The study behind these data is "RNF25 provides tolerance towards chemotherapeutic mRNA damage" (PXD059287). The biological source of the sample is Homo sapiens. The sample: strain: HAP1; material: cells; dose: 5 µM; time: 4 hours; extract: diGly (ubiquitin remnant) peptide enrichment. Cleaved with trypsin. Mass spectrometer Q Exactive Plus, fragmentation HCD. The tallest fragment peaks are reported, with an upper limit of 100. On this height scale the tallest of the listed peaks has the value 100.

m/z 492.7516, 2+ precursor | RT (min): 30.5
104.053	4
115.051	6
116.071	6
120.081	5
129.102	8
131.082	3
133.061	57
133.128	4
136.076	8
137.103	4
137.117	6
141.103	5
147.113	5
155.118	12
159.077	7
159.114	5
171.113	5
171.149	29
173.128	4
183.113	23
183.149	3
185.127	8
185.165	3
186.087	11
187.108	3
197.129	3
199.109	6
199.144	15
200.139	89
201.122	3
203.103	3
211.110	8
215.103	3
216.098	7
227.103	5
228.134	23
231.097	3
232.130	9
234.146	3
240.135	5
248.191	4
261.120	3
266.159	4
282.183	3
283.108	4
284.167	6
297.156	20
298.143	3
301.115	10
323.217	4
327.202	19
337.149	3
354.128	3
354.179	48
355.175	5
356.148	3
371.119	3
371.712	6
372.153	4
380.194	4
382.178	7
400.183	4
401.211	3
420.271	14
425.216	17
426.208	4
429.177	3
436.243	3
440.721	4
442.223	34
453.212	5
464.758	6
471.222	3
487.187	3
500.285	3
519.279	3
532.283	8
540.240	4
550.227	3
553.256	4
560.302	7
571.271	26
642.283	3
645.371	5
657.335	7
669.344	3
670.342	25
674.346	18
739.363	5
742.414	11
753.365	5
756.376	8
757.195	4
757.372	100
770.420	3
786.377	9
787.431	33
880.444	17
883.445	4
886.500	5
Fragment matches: 185.127 -> y1, 327.202 -> y3, 571.271 -> y5, 670.342 -> y6, 757.372 -> y7, 228.134 -> b2, 553.256 -> y5-H2O, 739.363 -> y7-H2O, 211.110 -> b2-NH3, 297.156 -> b3-H2O, 298.143 -> b3-NH3, 200.139 -> a2
Top candidate: NLSVEDAAR(+10)
Conf.: very strong, 99%
Other contenders: -
Mods: a heavy SILAC label on R9
Chemical formula: C33[13C]6H67N9[15N]4O16
Intensity explained: 33%
Precursor neutral mass: 983.489 Da
Stretches of unproven order: N1-L2, E5-D6